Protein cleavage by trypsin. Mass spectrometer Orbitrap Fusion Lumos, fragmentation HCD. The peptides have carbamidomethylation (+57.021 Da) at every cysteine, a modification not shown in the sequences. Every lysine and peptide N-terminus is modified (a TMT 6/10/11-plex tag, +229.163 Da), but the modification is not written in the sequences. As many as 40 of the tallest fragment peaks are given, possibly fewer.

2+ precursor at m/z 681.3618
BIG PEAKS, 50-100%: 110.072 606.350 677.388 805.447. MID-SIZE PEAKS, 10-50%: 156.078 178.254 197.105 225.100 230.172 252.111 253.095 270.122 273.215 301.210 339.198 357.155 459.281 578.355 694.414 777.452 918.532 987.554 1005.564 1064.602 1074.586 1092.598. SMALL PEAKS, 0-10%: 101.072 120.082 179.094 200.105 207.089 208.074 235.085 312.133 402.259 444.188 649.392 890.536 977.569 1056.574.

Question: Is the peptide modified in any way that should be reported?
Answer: No reportable modification.

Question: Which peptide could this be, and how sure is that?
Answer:
#1 ATGFAQLSSHN (0.99)

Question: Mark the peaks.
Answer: 101.072 is imm. Q | 110.072 is imm. H | 120.082 is imm. F | 197.105 is internal SH-CO | 200.105 is internal AQ | 207.089 is internal SH-H2O | 225.100 is internal SH | 230.172 is whole tag | 252.111 is y2-H2O | 253.095 is y2-NH3 | 270.122 is y2 | 273.215 is a1 | 301.210 is b1 | 312.133 is internal SSH | 357.155 is y3 | 402.259 is b2 | 444.188 is y4 | 459.281 is b3 | 578.355 is a4 | 606.350 is b4 | 649.392 is a5 | 677.388 is b5 | 777.452 is a6 | 805.447 is b6 | 890.536 is a7 | 918.532 is b7 | 977.569 is a8 | 987.554 is b8-H2O | 1005.564 is b8 | 1064.602 is a9 | 1074.586 is b9-H2O | 1092.598 is b9

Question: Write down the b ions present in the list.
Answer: b1, b2, b3, b4, b5, b6, b7, b8 and b9.

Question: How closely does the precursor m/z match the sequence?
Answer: Theoretical m/z 681.3542; mass error +11.2 ppm.

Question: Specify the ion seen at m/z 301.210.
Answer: The peak at m/z 301.210 is assigned to b1, which represents the first residue (A), charge 1+.